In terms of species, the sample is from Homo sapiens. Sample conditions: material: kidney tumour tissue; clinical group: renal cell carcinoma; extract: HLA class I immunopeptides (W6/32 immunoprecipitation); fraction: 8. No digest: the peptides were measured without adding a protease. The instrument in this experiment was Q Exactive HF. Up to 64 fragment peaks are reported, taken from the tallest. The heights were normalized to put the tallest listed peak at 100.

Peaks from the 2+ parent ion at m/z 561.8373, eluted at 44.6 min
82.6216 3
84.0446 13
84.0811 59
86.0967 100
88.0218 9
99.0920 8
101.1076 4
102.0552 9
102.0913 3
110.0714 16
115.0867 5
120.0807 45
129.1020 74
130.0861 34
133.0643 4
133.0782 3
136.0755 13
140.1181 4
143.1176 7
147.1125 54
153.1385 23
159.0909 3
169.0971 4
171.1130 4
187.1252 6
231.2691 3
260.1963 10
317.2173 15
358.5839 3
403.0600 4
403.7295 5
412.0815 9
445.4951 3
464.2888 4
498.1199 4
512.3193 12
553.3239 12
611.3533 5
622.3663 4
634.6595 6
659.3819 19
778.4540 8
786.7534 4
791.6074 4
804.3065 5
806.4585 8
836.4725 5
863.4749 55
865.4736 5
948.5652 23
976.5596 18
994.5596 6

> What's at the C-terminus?
Lysine, written K.

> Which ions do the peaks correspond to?
84.0446 imm E-H2O, 84.0811 imm K-NH3, 86.0967 imm L/I, 101.1076 imm K, 102.0552 imm E, 120.0807 imm F, 129.1020 y_1-H2O, 130.0861 y_1-NH3, 143.1176 int GL-CO, 147.1125 y_1, 171.1130 int GL, 260.1963 y_2, 317.2173 y_3, 403.7295 b_6++, 464.2888 y_4, 512.3193 b_4, 553.3239 precursor-NH3++, 611.3533 y_5, 659.3819 b_5, 778.4540 a_6, 806.4585 b_6, 863.4749 b_7, 948.5652 a_8, 976.5596 b_8

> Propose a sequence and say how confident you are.
RILEFFGLK, 0.99

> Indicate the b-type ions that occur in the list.
b4, b5, b6, b7 and b8.

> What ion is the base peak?
m/z 86.0967 corresponds to imm L/I, i.e. the immonium ion of leucine or isoleucine.

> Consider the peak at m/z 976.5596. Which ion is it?
The peak at m/z 976.5596 is b_8: the first 8 residues (RILEFFGL), charge 1+.

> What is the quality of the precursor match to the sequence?
The m/z calculates to 561.8371, so the error is +0.3 ppm.